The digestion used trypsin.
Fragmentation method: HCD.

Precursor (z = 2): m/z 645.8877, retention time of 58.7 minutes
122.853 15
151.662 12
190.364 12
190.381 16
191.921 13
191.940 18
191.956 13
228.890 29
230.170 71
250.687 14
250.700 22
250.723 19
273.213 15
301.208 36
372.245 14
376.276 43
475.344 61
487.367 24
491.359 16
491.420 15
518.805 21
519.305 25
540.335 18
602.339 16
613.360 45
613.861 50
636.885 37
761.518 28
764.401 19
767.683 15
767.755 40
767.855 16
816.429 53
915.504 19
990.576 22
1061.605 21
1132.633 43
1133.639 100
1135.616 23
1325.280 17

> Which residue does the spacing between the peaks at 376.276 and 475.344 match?
The spacing comes out at 99.068. That corresponds to valine (V), residue mass 99.068.

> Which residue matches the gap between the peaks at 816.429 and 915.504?
The peaks are 99.075 apart, matching valine (V) with residue mass 99.068.

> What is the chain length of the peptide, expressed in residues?
8 residues.

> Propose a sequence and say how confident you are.
(+229.16)-AATEVDVK(+229.16)
Est. probability: 99%
Also possible: nothing close

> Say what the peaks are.
y1 = 376.276, y2 = 475.344, y7 = 990.576, b1 = 301.208, b2 = 372.245, b4 = 602.339, b6 = 816.429, b7 = 915.504, a1 = 273.213, prec-H2O++ = 636.885, tag ion = 230.170

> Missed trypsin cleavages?
None present.

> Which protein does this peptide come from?
Aldehyde-alcohol dehydrogenase (BWR10_03540, A0AAQ2N5M3), residues 8 to 15; the same sequence is also encoded elsewhere (other genes: 1).

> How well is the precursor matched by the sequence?
The theoretical value, m/z 645.8871, yields a relative error of +0.9 ppm.